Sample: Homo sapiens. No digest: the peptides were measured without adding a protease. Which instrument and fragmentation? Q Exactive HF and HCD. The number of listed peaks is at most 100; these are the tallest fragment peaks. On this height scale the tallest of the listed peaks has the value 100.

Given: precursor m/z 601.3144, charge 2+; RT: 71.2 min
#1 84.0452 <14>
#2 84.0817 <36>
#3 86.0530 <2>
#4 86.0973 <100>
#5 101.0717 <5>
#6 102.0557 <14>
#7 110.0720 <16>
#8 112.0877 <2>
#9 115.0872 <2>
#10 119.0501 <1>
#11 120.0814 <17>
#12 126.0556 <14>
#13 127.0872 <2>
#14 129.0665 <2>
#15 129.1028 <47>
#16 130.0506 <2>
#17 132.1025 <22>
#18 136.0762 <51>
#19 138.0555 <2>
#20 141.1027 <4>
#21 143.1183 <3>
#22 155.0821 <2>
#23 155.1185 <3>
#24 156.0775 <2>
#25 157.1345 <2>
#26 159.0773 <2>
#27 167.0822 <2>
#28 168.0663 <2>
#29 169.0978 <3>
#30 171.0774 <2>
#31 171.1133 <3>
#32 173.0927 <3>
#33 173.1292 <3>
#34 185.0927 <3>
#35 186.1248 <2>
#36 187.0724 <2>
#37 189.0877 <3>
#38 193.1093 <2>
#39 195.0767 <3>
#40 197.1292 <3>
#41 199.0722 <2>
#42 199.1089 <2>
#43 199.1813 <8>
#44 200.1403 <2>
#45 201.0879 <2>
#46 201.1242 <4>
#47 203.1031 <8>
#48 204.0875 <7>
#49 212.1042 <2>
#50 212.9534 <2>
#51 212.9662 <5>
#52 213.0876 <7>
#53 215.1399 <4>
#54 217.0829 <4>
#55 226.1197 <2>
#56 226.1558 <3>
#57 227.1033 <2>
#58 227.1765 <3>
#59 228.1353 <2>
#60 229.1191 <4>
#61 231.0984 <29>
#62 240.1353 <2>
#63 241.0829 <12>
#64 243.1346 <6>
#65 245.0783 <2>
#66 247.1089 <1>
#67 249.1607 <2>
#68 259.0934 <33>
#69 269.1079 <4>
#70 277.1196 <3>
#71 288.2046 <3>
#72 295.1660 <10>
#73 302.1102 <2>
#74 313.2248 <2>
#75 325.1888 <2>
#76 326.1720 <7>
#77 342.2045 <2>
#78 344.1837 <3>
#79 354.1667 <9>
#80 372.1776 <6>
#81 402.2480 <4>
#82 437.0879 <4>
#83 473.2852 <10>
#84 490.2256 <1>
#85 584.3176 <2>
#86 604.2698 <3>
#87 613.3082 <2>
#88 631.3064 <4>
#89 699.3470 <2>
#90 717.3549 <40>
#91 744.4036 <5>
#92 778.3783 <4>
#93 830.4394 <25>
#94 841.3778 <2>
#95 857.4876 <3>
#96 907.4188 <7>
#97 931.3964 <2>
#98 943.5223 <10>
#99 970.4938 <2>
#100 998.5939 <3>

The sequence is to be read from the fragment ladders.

Precursor (2+) at m/z 601.3144: neutral mass 1200.614 Da.

Series: y; read from: C-terminus; start: water plus a proton (19.018):
y1 132.1025: +113.0847 = L/I
y2 288.2046: +156.1021 = R
y3 402.2480: +114.0434 = N
y4 473.2852: +71.0372 = A
y6 717.3549: +244.0697 = possibly D + E, or M(+15.99) + P (order not shown)
y7 830.4394: +113.0845 = L/I
y8 943.5223: +113.0829 = L/I
Interval from the last y ion to the full peptide (MH+): 258.10 = tentatively E + E

From the N-terminus, the b series, with one proton (1.007) as its origin:
b2 259.0934: +258.0861 = tentatively E + E
b3 372.1776: +113.0842 = L/I

These steps get as far as [258.0861 Da]LL[244.0697 Da]ANRL, leaving the gaps open. L is written for L/I.

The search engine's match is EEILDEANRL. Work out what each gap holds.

258.0861 = EE (calculated 258.085)
244.0697 = DE (calculated 244.070)
Total: 1200.599 Da calculated, 1200.614 Da from the precursor.

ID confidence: probable
Peak annotations: 86.10 is L/I immonium, 717.35 is y6, 259.09 is b2, 231.10 is a2, 830.44 is y7, 132.10 is y1, 84.05 is E-H2O immonium, 102.06 is a1, 241.08 is b2-H2O, 943.52 is y8, 473.29 is y4, 354.17 is b3-H2O, 199.18 is int IL-CO, 372.18 is b3, 243.13 is int EI, 402.25 is y3, 201.12 is int LD-CO, 229.12 is int LD, 215.14 is int EI-CO, 217.08 is int DE-CO, 227.18 is int IL, 173.09 is int EA-CO, 344.18 is a3, 288.20 is y2, 201.09 is int EA, 699.35 is y6-H2O, 342.20 is int ILD, 584.32 is y5-H2O, 245.08 is int DE, 112.09 is R-NH3 immonium